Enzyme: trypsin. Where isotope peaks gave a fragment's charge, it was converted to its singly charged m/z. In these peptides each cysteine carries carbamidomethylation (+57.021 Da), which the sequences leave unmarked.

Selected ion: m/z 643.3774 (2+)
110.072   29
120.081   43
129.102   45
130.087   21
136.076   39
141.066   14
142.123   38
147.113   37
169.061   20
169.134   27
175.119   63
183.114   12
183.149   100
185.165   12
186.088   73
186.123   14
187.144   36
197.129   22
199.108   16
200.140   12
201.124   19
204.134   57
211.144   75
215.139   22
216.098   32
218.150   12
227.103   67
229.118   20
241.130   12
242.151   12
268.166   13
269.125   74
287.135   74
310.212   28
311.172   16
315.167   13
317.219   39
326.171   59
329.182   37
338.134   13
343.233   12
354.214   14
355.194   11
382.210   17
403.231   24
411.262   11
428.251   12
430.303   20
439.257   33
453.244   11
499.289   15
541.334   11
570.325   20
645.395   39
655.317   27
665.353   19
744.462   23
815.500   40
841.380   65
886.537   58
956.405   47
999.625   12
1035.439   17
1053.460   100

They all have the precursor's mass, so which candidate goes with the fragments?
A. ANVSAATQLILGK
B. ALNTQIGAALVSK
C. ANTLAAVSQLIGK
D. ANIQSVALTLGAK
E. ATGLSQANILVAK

C

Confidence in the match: secure
Annotated peaks: 147.113 -> y1+ | 204.134 -> y2+ | 317.219 -> y3+ | 430.303 -> y4+ | 645.395 -> y6+ | 744.462 -> y7+ | 815.500 -> y8+ | 886.537 -> y9+ | 999.625 -> y10+ | 186.088 -> b2+ | 287.135 -> b3+ | 129.102 -> y1-H2O+ | 130.087 -> y1-NH3+ | 186.123 -> y2-H2O+ | 541.334 -> y5-NH3+ | 169.061 -> b2-NH3+ | 269.125 -> b3-H2O+ | 382.210 -> b4-H2O+ | 453.244 -> b5-H2O+ | 242.151 -> AAV internal | 311.172 -> NTL-H2O internal | 315.167 -> VSQ internal | 329.182 -> NTL internal | 428.251 -> VSQL internal